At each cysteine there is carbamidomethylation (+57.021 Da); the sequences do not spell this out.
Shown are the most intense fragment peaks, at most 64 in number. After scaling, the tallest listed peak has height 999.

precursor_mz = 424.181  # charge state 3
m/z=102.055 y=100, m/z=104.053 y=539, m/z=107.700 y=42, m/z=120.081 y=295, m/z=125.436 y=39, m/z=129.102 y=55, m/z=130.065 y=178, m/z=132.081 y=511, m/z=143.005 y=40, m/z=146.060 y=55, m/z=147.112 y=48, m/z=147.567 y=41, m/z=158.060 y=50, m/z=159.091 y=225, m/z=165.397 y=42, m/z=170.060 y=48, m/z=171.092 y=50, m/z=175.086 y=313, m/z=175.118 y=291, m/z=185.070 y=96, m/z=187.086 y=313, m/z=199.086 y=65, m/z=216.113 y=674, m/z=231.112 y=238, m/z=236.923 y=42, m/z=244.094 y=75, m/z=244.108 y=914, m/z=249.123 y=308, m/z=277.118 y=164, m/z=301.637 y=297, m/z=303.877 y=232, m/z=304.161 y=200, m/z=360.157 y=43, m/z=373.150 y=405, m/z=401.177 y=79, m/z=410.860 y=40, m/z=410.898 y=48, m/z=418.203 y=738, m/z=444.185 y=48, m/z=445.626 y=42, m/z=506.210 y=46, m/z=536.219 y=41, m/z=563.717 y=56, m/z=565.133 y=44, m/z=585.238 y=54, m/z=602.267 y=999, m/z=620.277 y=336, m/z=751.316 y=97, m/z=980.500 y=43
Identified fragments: 175.118: y1 +R, 304.161: y2 +E, 418.203: y3 +N, 751.316: y5 +M[Oxidation]W, 244.108: b2 +GW, 373.150: b3 +E, 401.177: y3-NH3, 216.113: a2, 244.094: NE internal, 249.123: EF-CO internal, 277.118: EF internal, 102.055: immonium E, 104.053: immonium M, 120.081: immonium F, 159.091: immonium W
Likeliest peptide: GWEFM[Oxidation]WNER
Confidence: likely
Alternatives: GWEFMW[Oxidation]NER [long shot]

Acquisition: The sample originates from Homo sapiens. Sample details: material: right atrium biopsy; clinical group: mitral valve regurgitation; fraction: 9. Cleavage enzyme: trypsin. The instrument was Q Exactive, and the fragmentation method was HCD.